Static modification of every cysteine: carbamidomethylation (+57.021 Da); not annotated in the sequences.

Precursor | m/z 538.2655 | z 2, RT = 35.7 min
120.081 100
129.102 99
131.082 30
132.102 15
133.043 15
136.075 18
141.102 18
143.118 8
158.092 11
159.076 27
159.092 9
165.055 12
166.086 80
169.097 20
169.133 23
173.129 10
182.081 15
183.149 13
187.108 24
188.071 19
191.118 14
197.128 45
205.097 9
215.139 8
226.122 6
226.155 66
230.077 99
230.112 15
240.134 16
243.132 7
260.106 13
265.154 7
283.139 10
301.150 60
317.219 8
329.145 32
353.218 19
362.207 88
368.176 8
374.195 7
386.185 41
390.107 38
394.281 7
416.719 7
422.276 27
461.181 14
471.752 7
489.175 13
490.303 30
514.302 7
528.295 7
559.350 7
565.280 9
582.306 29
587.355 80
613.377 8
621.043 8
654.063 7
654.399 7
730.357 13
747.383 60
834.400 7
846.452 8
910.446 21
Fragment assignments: {"y1 +F": 166.09, "y2 +V": 265.15, "y3 +P": 362.21, "y4 +K": 490.30, "y5 +P": 587.36, "y6 +C": 747.38, "y6(2+)": 374.20, "y7 +V": 846.45, "b3 +GGD": 230.08, "b4 +V": 329.15, "b5 +C": 489.18, "b9": 910.45, "y6-17": 730.36, "a4": 301.15, "a5": 461.18, "internal PV-28": 169.13, "internal PV": 197.13, "internal PK": 226.16, "internal VC": 260.11, "internal CPK": 386.19, "internal PKPV": 422.28, "imm(F)": 120.08, "imm(C(cam))": 133.04}
Top candidate: GGDVCPKPVF (confidence 0.99)
Mods: only the fixed ones
Molecular formula: C48H74N12O14S
Matched intensity: 60%
Bonds covered: 7 of 9
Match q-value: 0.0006
Protein's organism: Homo sapiens
Cleavage: one end was not made by the enzyme
Order taken from the database: G1-D3

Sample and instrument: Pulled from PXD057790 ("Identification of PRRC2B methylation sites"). Organism of origin: Homo sapiens. The sample: strain: HEK 293T; extract: chymotrypsin digest. The protein sample was treated with chymotrypsin for digestion. Tandem mass spectra were obtained on Q Exactive by means of HCD fragmentation.